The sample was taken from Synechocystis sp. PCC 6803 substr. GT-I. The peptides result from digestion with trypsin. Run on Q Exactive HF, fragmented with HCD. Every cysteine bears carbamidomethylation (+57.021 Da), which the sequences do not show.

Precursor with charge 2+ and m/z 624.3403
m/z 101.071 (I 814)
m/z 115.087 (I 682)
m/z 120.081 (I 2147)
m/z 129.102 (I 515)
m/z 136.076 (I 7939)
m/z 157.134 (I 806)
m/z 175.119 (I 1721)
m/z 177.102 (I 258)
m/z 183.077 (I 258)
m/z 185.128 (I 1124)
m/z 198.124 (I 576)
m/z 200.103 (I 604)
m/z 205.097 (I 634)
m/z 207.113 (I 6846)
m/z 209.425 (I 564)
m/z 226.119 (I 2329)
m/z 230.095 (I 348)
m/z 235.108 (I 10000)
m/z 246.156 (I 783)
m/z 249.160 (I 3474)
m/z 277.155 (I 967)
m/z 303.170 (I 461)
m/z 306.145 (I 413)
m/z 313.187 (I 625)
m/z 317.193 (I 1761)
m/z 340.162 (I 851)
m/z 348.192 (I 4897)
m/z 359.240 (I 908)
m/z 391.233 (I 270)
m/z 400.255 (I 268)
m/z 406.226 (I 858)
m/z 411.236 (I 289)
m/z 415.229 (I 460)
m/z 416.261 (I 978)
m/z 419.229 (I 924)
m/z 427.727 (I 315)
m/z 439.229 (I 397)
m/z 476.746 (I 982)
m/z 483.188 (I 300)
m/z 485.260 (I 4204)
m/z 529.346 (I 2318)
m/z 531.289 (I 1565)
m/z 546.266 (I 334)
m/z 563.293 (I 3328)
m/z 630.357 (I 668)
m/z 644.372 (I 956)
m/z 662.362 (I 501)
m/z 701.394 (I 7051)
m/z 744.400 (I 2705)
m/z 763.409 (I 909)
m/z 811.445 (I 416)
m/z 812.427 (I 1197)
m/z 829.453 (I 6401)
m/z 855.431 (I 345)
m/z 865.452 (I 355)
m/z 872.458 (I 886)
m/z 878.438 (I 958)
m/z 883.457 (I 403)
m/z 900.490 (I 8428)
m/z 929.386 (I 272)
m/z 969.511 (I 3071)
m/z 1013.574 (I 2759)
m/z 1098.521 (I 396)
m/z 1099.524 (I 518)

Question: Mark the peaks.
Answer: 175.119 = y1; 246.156 = y2; 317.193 = y3; 416.261 = y4; 529.346 = y5; 644.372 = y6; 701.394 = y7; 829.453 = y8; 415.229 = y8 2+; 900.490 = y9; 1013.574 = y10; 235.108 = b2; 348.192 = b3; 419.229 = b4; 811.445 = y8-H2O; 812.427 = y8-NH3; 406.226 = y8-H2O 2+; 883.457 = y9-NH3; 207.113 = a2; 391.233 = a4; 157.134 = int LA-CO; 185.128 = int LA; 200.103 = int AQ; 249.160 = int YL-CO; 277.155 = int YL; 313.187 = int LAQ; 101.071 = Imm-Q; 136.076 = Imm-Y

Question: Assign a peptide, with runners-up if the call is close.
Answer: AYLAQGDLVAAR
Confidence in the match: 0.99

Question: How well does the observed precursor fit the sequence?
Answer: Calculated m/z: 624.3408; error: -0.8 ppm.